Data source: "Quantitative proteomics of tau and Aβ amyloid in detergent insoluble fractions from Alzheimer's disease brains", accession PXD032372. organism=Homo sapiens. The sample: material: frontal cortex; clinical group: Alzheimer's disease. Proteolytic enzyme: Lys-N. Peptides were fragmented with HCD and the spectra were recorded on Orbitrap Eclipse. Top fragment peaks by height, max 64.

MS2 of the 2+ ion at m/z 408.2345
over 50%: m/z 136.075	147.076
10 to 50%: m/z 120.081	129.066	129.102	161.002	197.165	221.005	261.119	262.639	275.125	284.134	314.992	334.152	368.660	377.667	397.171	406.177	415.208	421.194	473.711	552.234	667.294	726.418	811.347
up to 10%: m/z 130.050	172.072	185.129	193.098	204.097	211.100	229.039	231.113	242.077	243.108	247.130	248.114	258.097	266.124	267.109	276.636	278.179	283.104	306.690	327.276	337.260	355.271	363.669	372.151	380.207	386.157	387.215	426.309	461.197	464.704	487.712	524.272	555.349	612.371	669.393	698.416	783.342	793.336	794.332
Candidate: KILAEGGGA
Est. probability: 0.99
Next best: none found
Elemental formula: C35H62N10O12
Theoretical neutral mass: 814.4549 Da
Precursor mass error: -0.5 ppm
Intensity explained: 22%
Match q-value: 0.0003
Protein: Elongation factor Tu, mitochondrial (TUFM, P49411)
Location: 82-90
Species: Homo sapiens
Observed mass: 814.454 Da
Residues whose order the peaks leave open: K1-L3
Peak labels: y2-H2O = 129.066, y2 = 147.076, y3 = 204.097, y4-H2O = 243.108, y4 = 261.119, b5++ = 278.179, b6++ = 306.690, a3 = 327.276, b3-H2O = 337.260, b3 = 355.271, y5-H2O = 372.151, b4 = 426.309, y6 = 461.197, b5 = 555.349, b6 = 612.371, b7 = 669.393, a8 = 698.416, b8 = 726.418